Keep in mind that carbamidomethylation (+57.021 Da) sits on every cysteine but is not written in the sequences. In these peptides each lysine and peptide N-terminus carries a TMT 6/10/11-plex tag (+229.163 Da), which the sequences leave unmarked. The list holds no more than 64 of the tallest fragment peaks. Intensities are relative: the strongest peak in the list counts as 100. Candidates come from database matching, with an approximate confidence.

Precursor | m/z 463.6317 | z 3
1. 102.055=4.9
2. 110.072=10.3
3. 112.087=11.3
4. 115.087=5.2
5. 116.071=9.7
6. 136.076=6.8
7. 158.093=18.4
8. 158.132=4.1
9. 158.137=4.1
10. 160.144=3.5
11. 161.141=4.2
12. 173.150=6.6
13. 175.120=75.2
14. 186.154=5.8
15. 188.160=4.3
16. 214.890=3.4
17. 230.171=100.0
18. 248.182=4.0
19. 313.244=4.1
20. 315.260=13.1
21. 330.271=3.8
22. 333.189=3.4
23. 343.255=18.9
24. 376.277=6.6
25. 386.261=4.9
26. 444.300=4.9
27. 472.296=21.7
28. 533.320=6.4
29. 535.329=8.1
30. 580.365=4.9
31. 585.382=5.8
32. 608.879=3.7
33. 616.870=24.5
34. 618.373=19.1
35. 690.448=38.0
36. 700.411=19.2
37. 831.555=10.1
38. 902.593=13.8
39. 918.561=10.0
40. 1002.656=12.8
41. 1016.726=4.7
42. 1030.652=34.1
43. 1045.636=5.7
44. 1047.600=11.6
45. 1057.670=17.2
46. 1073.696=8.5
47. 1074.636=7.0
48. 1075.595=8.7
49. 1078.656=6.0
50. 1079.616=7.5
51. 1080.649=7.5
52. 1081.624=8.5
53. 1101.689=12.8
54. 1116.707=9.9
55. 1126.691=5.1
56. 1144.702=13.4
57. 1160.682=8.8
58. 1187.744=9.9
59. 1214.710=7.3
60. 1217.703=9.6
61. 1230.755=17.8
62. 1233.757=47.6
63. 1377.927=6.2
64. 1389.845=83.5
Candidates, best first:
1. IMKAQALR (confidence 0.99)
Monoisotopic mass: 1387.8739 Da | Precursor error: -0.5 ppm | Backbone bonds with an ion: 6 of 7 | Precursor neutral mass: 1387.873 Da | Order not shown by the fragments: M2-K3
Fragment assignments: 112.087 is immonium R-NH3; 158.093 is y1-NH3; 175.120 is y1; 230.171 is tag ion; 315.260 is a1; 343.255 is b1; 831.555 is b3; 902.593 is b4; 1002.656 is a5; 1030.652 is b5; 1073.696 is a6; 1101.689 is b6

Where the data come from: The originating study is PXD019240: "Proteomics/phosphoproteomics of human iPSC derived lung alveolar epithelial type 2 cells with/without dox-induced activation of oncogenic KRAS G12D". The sample was obtained from Homo sapiens. Proteolysis: trypsin. Spectrometer: Q Exactive HF-X. Peaks come from MaxQuant's processed lists, in which most multiply charged fragments are given as 1+.